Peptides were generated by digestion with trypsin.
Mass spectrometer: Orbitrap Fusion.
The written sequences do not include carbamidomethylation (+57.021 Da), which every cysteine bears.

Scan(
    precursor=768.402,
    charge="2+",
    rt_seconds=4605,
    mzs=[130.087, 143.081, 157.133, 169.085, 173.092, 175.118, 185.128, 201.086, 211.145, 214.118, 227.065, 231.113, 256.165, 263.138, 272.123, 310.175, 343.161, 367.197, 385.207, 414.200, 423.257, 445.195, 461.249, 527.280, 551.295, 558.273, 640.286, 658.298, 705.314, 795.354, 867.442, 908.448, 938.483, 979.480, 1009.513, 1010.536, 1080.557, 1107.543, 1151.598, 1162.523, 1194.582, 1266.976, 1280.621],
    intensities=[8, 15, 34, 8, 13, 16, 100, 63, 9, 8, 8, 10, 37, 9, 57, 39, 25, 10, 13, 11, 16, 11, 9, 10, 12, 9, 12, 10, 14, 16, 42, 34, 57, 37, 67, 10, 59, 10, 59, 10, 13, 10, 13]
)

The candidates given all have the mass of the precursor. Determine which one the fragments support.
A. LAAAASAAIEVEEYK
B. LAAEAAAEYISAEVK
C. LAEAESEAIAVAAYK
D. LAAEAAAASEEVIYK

D
b and y ions matched: 4 for A, 9 for B, 4 for C and 12 for D.

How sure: secure, 99%
Assignments:
mz,ion
185.128,b2
1009.513,y9
201.086,internal AE
1151.598,y11
1080.557,y10
272.123,internal AAE
938.483,y8
867.442,y7
310.175,y2
256.165,b3
157.133,a2
343.161,internal AAEA
423.257,y3
143.081,internal AA
1280.621,y12
173.092,internal AE-CO
385.207,b4
445.195,internal SEEV
367.197,b4-H2O
527.280,b6
130.087,y1-NH3
214.118,internal AAA